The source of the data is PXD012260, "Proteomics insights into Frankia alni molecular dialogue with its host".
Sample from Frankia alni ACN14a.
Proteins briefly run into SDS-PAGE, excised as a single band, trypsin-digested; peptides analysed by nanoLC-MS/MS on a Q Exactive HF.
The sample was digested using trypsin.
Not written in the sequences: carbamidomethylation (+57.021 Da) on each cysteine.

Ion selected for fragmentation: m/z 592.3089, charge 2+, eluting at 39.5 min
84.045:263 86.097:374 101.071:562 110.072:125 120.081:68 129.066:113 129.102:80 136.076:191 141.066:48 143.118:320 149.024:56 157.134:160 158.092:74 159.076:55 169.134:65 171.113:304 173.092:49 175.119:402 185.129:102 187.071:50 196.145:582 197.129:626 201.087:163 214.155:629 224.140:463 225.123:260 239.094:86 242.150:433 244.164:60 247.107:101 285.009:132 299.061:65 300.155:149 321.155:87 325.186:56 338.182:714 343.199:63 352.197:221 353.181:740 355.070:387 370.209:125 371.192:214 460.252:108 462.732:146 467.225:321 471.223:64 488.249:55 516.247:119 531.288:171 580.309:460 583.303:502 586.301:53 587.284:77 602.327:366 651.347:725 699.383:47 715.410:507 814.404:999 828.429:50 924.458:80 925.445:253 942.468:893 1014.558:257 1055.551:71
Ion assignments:
* 84.045 = E-H2O immonium
* 86.097 = L/I immonium
* 101.071 = a1
* 136.076 = Y immonium
* 157.134 = internal AL-CO
* 158.092 = y1-NH3
* 175.119 = y1
* 185.129 = internal AL
* 214.155 = a2
* 224.140 = b2-H2O
* 225.123 = b2-NH3
* 242.150 = b2
* 321.155 = y2-NH3
* 338.182 = y2
* 352.197 = b3-H2O
* 353.181 = b3-NH3
* 370.209 = b3
* 462.732 = y7-H2O(2+)
* 467.225 = y3
* 516.247 = b4-NH3
* 580.309 = y4
* 583.303 = prec-H2O(2+)
* 586.301 = b5-H2O
* 587.284 = b5-NH3
* 651.347 = y5
* 699.383 = b6-H2O
* 814.404 = y6
* 828.429 = b7-H2O
* 924.458 = y7-H2O
* 925.445 = y7-NH3
* 942.468 = y7
* 1055.551 = y8
Assignment: QLQYALEYR
Match probability: 99%
Modifications: none
Chemical formula: C54H82N14O16
Mass error: -0.1 ppm
Bond coverage: 8 of 8
From protein: Transcriptional activator protein traR (FRAAL6620, Q0RBE3)
Residues: 176-184
Taxon: Frankia alni
Residues whose order the peaks leave open: none
Likely also present: AVAEVIAAGVER/2 at m/z 592.84, with b2 171.113, b4 371.192, y4 460.252, y5 531.288, y6 602.327, y7 715.410, y10 1014.558